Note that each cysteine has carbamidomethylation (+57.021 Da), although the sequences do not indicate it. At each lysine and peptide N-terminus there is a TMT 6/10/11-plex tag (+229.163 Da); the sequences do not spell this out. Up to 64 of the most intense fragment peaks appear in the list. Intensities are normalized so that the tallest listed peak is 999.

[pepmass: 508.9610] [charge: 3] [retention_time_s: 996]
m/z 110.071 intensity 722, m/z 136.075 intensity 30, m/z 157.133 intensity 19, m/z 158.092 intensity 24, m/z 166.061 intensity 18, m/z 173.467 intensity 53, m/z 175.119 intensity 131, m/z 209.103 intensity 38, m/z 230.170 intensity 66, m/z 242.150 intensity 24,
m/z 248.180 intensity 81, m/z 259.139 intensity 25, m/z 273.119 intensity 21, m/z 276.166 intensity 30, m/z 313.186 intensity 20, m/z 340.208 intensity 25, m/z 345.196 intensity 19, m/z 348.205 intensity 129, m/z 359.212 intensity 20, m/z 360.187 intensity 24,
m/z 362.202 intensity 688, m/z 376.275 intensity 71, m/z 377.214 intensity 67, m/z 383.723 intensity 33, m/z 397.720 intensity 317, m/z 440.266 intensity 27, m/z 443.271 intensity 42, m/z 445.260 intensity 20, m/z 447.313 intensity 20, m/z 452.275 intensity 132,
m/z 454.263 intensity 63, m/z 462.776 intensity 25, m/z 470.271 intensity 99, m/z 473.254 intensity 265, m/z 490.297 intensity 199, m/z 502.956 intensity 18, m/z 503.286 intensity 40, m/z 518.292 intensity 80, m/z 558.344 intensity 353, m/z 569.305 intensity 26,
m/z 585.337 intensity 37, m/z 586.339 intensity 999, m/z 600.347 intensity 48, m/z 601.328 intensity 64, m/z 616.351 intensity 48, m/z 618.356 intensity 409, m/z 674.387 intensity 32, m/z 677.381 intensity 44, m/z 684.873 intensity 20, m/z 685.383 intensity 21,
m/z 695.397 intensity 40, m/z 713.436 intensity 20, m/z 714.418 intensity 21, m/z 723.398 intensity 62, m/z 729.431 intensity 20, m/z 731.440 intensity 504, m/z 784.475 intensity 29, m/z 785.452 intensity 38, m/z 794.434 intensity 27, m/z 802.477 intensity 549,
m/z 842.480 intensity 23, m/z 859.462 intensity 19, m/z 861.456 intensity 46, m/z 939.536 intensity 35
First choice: EGGIHALQLTTR
Match probability: 0.99
Chemical formula: C63[13C]4H114N19[15N]O20; Calculated mass: 1523.8623 Da; Backbone bonds with an ion: 10 of 11; Precursor neutral mass: 1523.861 Da; Order taken from the database: none
Peaks accounted for: y(1) 175.119, y(2) 276.166, y(3) 377.214, y(4) 490.297, y(5) 618.356, y(6) 731.440, y(7) 802.477, y(8) 939.536, y(8)++ 470.271, b(1) 359.212, b(3) 473.254, b(4) 586.339, b(5) 723.398, b(5)++ 362.202, b(6) 794.434, b(6)++ 397.720, b(7)++ 454.263, b(8)++ 518.292, y(1)-NH3 158.092, y(2)-NH3 259.139, y(3)-NH3 360.187, y(5)-H2O 600.347, y(5)-NH3 601.328, y(6)-NH3 714.418, y(7)-NH3 785.452, b(10)-H2O++ 616.351, a(3) 445.260, a(4) 558.344, precursor-H2O+++ 502.956, precursor-NH3+++ 503.286, internal-HA 209.103, internal-LQ 242.150, internal-ALQ 313.186, immonium H 110.071, tag ion 230.170

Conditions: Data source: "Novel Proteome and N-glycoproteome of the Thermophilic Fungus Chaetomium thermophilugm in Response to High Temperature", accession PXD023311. Sample species: Thermochaetoides thermophila. Sample details: strain: CGMCC 3.17990; material: mycelium; medium: CCM medium; time: 3 days growth; temperature: 30, 50 and 55 °C mixed in one TMT set; fraction: 10. Enzyme: trypsin. For these measurements the instrument was Q Exactive Plus and fragmentation was done by HCD.